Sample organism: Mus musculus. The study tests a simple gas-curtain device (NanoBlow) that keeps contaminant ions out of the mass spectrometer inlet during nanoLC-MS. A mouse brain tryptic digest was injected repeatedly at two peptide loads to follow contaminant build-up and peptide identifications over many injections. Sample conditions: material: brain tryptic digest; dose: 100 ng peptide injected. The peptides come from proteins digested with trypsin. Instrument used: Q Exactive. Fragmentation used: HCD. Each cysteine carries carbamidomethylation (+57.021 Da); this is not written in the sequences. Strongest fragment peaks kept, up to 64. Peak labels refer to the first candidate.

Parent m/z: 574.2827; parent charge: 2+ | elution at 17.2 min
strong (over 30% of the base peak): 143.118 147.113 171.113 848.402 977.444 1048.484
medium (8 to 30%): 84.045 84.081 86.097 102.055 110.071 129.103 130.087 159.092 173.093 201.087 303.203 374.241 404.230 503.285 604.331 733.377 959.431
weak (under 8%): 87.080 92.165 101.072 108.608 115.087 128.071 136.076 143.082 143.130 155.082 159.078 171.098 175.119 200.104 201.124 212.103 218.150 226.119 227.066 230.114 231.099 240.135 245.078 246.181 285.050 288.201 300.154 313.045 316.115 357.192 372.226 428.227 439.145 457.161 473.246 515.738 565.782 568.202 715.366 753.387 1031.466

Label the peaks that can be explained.
y1 +K = 147.113; y2 +V = 246.181; y3 +G = 303.203; y4 +A = 374.241; y5 +E = 503.285; y6 +T = 604.331; y7 +E = 733.377; y8 +D = 848.402; y9 +E = 977.444; y10 +A = 1048.484; b2 +VA = 171.113; b3 +E = 300.154; y1-18 = 129.103; y1-17 = 130.087; y7-18 = 715.366; y9-18 = 959.431; y10-18^2 = 515.738; a2 = 143.118; int. AE-28 = 173.093; int. AE = 201.087; int. ED-18 = 227.066; int. ET = 231.099; int. ED = 245.078; int. AED = 316.115; Imm-E-18 = 84.045; Imm-K-17 = 84.081; Imm-E = 102.055

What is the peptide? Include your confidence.
VAEDETEAGVK - 99%

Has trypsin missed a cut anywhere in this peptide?
It has none.